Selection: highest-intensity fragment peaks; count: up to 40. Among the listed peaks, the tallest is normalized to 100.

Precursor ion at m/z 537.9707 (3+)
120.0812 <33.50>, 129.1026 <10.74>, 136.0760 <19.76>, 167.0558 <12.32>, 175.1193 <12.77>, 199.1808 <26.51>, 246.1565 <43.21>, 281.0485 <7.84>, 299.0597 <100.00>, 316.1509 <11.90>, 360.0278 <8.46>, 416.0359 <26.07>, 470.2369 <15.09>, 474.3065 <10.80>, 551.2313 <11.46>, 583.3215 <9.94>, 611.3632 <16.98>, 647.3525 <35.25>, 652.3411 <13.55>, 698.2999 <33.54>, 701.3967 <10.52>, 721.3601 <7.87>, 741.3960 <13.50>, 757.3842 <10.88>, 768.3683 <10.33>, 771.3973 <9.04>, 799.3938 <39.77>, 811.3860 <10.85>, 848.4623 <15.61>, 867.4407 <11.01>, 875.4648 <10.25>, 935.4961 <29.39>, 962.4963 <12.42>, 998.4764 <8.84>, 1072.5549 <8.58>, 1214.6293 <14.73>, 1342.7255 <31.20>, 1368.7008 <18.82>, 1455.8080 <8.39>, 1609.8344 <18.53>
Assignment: no confident match

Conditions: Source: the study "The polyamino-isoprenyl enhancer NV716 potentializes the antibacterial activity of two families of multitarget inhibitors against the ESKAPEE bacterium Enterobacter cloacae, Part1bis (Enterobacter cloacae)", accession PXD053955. Sample from Enterobacter cloacae. The study tests whether the membrane-permeabilizing enhancer NV716 lets oxadiazolone (OX) and cyclipostin/cyclophostin (CyC) inhibitors act on Enterobacter cloacae. It identifies their protein targets by click-chemistry activity-based protein profiling. Cultures were treated with alkyne probes iBPyneOX or CyC32yne plus NV716, or DMSO plus NV716 as the control. Biotin-clicked proteins were enriched on streptavidin and compared by label-free quantification. The sample: strain: ATCC 23355; material: cell lysate; extract: streptavidin enrichment of click-labelled proteins. Peptides were produced with trypsin as the protease. Mass spectrometer used: Q Exactive Plus. Peaks come from MaxQuant's processed lists, in which most multiply charged fragments are given as 1+.